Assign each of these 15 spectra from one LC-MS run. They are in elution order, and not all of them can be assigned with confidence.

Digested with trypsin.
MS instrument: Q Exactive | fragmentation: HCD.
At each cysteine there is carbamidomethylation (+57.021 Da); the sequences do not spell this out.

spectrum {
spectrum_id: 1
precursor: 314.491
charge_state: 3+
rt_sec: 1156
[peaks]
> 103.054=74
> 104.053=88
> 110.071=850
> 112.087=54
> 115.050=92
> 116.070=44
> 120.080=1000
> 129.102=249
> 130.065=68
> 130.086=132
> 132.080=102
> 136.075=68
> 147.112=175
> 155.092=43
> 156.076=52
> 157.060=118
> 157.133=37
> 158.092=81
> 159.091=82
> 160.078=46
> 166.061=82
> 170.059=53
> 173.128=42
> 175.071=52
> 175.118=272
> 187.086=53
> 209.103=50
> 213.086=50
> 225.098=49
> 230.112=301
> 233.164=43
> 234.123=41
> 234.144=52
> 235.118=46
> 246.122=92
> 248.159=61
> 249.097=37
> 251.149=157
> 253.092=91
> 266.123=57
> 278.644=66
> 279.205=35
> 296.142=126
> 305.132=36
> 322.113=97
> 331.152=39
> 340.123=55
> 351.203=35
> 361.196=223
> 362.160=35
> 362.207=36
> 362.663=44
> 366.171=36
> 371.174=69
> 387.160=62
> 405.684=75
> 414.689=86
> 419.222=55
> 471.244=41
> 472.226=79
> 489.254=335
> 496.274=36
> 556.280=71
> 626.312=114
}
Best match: LSDHQWR (prob. 99%)
Ion assignments: 110.071 [imm(H)] | 112.087 [imm(R-NH3)] | 158.092 [y1-NH3] | 159.091 [imm(W)] | 173.128 [a2] | 175.118 [y1] | 322.113 [int. SDH-H2O] | 340.123 [int. SDH] | 361.196 [y2] | 362.663 [y5-NH3++] | 371.174 [y5++] | 405.684 [y6-H2O++] | 414.689 [y6++] | 471.244 [y3-H2O] | 472.226 [y3-NH3] | 489.254 [y3] | 626.312 [y4]

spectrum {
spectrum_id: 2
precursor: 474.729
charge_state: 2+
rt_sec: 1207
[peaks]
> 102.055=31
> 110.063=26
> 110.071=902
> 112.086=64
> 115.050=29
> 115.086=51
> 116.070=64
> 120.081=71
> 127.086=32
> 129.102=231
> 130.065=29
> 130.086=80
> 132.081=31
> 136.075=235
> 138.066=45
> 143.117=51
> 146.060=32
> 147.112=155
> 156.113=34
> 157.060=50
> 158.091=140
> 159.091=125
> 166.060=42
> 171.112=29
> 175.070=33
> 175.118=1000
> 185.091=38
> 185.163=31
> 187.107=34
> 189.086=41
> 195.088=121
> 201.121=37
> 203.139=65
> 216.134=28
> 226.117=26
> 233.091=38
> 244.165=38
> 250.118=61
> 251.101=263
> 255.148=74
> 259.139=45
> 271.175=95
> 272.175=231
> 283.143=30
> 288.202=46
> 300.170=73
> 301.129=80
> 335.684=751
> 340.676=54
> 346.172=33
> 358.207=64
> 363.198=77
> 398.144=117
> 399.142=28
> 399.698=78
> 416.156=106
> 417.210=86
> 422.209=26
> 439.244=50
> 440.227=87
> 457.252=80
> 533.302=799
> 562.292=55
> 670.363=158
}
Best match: DYHGLSTR (prob. 75%)
Ion assignments: 110.071 [imm(H)] | 112.086 [imm(R-NH3)] | 136.075 [imm(Y)] | 143.117 [int. GL-CO] | 158.091 [y1-NH3] | 171.112 [int. GL] | 175.118 [y1] | 189.086 [int. ST] | 195.088 [int. HG] | 201.121 [int. LS] | 251.101 [a2] | 259.139 [y2-NH3] | 301.129 [int. YH] | 335.684 [y6++] | 346.172 [y3-NH3] | 363.198 [y3] | 398.144 [b3-H2O] | 416.156 [b3] | 417.210 [y7++] | 533.302 [y5] | 670.363 [y6]

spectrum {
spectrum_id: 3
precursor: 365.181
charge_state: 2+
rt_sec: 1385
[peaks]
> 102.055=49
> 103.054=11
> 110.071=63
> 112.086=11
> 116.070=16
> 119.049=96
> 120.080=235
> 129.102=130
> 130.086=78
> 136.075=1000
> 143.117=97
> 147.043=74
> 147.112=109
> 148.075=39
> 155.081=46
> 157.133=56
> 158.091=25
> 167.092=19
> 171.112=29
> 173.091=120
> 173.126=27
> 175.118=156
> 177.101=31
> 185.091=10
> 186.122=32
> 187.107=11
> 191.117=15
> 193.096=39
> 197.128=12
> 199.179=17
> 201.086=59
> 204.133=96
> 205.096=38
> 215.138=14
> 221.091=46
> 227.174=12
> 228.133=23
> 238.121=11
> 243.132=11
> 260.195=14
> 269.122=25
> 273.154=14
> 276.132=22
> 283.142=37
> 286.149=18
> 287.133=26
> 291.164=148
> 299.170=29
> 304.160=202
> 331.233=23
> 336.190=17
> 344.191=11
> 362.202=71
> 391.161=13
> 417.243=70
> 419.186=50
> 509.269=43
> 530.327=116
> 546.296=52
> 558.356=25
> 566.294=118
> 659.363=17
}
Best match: YGFASGK (prob. 95%)
Ion assignments: 120.080 [imm(F)] | 129.102 [y1-H2O] | 130.086 [y1-NH3] | 136.075 [imm(Y)] | 147.112 [y1] | 173.091 [y4-NH3++] | 177.101 [int. GF-CO] | 186.122 [y2-H2O] | 187.107 [y2-NH3] | 193.096 [a2] | 204.133 [y2] | 205.096 [int. GF] | 221.091 [b2] | 273.154 [y3-H2O] | 276.132 [int. GFA] | 291.164 [y3] | 344.191 [y4-H2O] | 362.202 [y4] | 509.269 [y5] | 566.294 [y6]

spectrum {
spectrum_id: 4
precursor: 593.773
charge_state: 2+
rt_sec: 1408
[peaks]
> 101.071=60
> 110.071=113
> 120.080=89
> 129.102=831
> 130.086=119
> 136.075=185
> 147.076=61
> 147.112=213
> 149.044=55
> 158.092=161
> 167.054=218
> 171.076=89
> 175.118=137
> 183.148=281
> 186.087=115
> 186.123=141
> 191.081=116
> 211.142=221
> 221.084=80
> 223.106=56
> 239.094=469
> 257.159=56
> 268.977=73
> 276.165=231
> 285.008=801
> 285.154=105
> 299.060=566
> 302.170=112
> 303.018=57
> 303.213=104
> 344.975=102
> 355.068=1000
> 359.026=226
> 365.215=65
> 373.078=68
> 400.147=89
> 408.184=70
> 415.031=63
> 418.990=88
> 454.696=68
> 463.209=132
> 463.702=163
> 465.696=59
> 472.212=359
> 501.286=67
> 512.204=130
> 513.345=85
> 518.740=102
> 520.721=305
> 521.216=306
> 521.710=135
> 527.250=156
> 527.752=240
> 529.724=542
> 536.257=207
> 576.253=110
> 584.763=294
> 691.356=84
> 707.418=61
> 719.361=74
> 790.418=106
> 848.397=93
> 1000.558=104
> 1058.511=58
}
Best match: unknown

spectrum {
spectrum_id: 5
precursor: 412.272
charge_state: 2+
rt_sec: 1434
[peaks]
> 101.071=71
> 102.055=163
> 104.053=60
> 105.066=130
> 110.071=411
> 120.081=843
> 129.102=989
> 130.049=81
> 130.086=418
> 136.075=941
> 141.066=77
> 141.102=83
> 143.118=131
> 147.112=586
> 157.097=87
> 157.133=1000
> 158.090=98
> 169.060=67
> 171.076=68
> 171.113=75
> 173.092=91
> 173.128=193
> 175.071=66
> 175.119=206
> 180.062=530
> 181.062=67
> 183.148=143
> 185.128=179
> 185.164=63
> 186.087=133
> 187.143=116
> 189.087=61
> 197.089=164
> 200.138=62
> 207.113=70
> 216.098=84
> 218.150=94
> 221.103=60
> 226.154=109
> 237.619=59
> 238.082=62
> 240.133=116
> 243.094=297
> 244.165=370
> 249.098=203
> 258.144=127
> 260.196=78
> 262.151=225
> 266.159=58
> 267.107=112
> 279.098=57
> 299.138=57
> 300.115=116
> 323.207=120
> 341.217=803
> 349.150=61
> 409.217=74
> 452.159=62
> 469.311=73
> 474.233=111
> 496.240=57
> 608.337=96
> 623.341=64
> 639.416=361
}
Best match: AIGIKPPK (prob. 85%)
Ion assignments: 129.102 [y1-H2O] | 130.086 [y1-NH3] | 147.112 [y1] | 157.133 [a2] | 185.128 [b2] | 226.154 [y2-H2O] | 244.165 [y2] | 323.207 [y3-H2O] | 341.217 [y3] | 469.311 [y4] | 639.416 [y6]

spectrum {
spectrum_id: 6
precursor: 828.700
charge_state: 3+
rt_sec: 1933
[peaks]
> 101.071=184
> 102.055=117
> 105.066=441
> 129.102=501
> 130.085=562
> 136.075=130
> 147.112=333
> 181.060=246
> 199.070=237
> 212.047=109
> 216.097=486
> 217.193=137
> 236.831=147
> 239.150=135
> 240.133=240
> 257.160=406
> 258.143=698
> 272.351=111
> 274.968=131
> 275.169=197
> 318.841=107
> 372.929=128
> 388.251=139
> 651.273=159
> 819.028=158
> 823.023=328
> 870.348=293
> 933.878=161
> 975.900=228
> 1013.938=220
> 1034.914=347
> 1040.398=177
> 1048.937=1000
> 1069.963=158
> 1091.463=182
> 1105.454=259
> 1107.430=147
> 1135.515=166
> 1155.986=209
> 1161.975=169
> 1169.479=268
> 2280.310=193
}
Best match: none found

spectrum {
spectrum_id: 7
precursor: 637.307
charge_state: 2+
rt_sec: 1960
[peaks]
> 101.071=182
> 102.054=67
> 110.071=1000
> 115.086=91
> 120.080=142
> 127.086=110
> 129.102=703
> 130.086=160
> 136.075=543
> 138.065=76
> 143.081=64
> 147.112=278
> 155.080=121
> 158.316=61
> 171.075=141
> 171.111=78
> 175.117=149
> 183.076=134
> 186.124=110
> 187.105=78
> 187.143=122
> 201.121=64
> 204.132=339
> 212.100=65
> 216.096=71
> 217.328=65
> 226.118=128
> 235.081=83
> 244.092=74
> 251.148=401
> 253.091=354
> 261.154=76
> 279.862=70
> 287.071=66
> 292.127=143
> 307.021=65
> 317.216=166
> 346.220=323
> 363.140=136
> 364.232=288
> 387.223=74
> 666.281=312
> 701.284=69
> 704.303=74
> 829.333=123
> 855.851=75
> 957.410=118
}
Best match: HDQEGVYQLGK (prob. 90%)
Ion assignments: 101.071 [imm(Q)] | 102.054 [imm(E)] | 110.071 [imm(H)] | 129.102 [y1-H2O] | 130.086 [y1-NH3] | 136.075 [imm(Y)] | 147.112 [y1] | 171.111 [int. LG] | 186.124 [y2-H2O] | 187.105 [y2-NH3] | 204.132 [y2] | 216.096 [int. DQ-CO] | 235.081 [b2-H2O] | 244.092 [int. DQ] | 253.091 [b2] | 292.127 [int. YQ] | 317.216 [y3] | 363.140 [b3-H2O] | 666.281 [b6] | 829.333 [b7]

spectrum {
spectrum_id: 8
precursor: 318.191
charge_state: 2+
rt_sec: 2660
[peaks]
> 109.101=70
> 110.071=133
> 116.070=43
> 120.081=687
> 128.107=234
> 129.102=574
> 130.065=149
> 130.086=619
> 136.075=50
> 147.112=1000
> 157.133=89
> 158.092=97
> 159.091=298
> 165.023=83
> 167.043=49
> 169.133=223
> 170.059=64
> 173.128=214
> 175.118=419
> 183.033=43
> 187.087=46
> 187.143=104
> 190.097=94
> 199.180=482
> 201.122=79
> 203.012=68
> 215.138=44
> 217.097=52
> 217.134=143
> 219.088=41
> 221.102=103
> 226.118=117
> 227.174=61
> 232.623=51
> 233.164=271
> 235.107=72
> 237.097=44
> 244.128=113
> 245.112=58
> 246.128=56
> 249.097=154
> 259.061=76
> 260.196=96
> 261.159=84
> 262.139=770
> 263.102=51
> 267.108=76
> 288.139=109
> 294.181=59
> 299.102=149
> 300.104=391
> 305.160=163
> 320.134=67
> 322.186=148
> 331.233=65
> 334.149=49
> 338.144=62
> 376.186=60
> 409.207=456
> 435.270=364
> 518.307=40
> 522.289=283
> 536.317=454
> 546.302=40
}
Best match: no peptide assigned

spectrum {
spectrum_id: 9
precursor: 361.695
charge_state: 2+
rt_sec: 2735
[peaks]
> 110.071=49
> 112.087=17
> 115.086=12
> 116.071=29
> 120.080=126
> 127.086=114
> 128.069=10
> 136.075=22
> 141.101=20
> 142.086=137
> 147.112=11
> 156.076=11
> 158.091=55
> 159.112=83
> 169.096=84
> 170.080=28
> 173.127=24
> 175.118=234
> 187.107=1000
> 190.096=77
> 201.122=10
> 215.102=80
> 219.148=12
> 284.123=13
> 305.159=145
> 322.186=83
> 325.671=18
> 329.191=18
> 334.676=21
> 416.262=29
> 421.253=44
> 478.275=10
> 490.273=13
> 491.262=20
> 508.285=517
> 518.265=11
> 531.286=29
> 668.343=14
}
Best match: unassigned

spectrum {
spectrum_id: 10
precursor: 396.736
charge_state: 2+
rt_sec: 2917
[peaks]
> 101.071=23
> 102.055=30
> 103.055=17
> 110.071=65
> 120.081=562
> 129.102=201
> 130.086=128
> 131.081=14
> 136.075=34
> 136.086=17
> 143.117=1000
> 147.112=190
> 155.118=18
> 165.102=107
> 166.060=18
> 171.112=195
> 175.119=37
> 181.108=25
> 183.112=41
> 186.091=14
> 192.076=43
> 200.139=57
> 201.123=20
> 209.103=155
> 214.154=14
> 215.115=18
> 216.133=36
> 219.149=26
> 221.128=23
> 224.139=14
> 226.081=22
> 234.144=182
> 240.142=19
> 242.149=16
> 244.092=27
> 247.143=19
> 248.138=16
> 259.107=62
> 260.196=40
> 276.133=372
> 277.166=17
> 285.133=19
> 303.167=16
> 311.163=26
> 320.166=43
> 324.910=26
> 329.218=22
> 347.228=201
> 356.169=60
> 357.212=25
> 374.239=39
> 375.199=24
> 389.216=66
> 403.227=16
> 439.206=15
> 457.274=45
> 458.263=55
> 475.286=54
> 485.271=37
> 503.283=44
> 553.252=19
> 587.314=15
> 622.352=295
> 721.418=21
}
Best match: AVFQLSK (prob. 98%)
Ion assignments: 101.071 [imm(Q)] | 120.081 [imm(F)] | 129.102 [y1-H2O] | 130.086 [y1-NH3] | 143.117 [a2] | 147.112 [y1] | 171.112 [b2] | 183.112 [int. LS-H2O] | 201.123 [int. LS] | 214.154 [int. QL-CO] | 216.133 [y2-H2O] | 219.149 [int. VF-CO] | 234.144 [y2] | 242.149 [int. QL] | 247.143 [int. VF] | 248.138 [int. FQ-CO] | 276.133 [int. FQ] | 303.167 [y5-NH3++] | 329.218 [y3-H2O] | 347.228 [y3] | 375.199 [int. VFQ] | 389.216 [int. FQL] | 457.274 [y4-H2O] | 458.263 [y4-NH3] | 475.286 [y4] | 622.352 [y5] | 721.418 [y6]

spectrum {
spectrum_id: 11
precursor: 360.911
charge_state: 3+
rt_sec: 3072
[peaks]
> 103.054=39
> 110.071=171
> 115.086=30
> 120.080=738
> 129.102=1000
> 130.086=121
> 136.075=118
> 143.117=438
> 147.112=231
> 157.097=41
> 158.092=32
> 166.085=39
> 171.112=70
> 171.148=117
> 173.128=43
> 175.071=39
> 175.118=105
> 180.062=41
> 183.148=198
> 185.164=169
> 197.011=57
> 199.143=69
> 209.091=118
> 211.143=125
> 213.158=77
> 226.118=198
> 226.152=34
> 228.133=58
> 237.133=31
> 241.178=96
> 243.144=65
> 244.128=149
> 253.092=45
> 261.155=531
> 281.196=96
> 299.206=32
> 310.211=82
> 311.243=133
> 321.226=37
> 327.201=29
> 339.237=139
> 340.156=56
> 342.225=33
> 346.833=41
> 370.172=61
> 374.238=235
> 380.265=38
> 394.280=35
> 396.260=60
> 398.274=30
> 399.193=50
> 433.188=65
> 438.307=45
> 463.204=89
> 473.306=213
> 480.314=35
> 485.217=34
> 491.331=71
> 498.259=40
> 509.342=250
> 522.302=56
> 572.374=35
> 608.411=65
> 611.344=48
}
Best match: GLKPIVVINK (prob. 99%)
Ion assignments: 129.102 [y1-H2O] | 130.086 [y1-NH3] | 143.117 [a2] | 147.112 [y1] | 171.112 [b2] | 243.144 [y2-H2O] | 244.128 [y2-NH3] | 261.155 [y2] | 281.196 [b3-H2O] | 299.206 [b3] | 310.211 [int. PIV] | 327.201 [int. VIN] | 339.237 [int. LKP] | 374.238 [y3] | 396.260 [b4] | 438.307 [int. KPIV] | 473.306 [y4] | 491.331 [b5-H2O] | 509.342 [b5] | 572.374 [y5] | 608.411 [b6]

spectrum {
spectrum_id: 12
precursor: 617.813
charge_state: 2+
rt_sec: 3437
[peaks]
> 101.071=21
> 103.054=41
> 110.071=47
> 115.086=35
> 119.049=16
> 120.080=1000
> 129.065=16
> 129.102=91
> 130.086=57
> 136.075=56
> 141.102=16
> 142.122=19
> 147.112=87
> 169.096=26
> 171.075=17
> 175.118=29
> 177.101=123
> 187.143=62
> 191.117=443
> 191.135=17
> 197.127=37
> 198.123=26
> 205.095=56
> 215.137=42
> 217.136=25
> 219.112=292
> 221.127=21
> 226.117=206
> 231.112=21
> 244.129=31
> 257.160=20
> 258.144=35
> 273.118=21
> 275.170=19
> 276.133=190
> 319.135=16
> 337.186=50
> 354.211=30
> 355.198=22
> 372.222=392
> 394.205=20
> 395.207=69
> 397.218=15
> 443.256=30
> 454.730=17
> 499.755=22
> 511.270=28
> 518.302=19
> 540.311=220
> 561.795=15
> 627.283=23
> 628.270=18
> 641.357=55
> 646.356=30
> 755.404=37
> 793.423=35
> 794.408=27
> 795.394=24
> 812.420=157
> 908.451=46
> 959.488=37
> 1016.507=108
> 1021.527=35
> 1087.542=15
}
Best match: none found

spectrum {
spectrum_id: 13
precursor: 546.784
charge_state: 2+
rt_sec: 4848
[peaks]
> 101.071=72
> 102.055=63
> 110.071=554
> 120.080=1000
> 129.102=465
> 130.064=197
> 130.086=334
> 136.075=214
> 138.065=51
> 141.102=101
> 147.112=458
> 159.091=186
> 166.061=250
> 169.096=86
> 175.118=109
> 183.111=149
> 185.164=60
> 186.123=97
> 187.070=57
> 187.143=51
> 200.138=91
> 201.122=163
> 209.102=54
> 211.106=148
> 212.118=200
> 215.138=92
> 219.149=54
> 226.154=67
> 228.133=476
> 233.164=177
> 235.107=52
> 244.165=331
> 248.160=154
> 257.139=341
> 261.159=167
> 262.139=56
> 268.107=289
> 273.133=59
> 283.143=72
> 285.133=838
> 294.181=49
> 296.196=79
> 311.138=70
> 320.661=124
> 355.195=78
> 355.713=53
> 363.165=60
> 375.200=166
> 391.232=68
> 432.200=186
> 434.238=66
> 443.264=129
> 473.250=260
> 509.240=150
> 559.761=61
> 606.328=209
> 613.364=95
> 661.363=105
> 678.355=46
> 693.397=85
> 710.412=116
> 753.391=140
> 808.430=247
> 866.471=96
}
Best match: FHFINWTK (prob. 90%)
Ion assignments: 110.071 [imm(H)] | 120.080 [imm(F)] | 129.102 [y1-H2O] | 130.086 [y1-NH3] | 147.112 [y1] | 159.091 [imm(W)] | 200.138 [int. IN-CO] | 228.133 [int. IN] | 233.164 [int. FI-CO] | 248.160 [y2] | 257.139 [a2] | 261.159 [int. FI] | 285.133 [b2] | 375.200 [int. FIN] | 432.200 [b3] | 434.238 [y3] | 473.250 [y7++] | 661.363 [y5] | 808.430 [y6]

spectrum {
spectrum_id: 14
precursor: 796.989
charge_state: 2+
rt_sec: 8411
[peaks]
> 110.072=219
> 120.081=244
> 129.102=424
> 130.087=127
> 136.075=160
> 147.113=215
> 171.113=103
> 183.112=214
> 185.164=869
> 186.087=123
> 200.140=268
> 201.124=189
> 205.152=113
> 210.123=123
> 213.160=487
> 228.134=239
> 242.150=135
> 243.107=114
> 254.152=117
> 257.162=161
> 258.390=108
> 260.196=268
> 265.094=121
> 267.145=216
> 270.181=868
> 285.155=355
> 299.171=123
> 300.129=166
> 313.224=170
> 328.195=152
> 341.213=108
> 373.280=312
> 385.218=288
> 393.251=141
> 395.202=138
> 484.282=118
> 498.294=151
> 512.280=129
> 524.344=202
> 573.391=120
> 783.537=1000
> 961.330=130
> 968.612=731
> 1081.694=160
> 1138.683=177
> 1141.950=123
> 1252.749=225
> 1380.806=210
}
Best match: no peptide assigned

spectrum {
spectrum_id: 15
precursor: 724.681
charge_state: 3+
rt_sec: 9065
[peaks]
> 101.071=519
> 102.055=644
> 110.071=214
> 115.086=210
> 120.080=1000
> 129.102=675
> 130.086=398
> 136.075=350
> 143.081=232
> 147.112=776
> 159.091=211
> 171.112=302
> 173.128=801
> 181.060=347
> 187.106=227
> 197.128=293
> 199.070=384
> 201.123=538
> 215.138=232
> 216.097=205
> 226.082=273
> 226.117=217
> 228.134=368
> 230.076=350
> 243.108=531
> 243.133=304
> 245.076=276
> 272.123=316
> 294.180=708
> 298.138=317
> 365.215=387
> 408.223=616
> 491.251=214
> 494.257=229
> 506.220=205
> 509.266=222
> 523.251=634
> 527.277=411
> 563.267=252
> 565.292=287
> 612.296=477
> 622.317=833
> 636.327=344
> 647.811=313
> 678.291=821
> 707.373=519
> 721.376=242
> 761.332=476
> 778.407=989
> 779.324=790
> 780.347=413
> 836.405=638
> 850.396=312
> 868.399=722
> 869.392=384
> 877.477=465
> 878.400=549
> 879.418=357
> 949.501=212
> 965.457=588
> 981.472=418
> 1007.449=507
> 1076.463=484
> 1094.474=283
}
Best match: unknown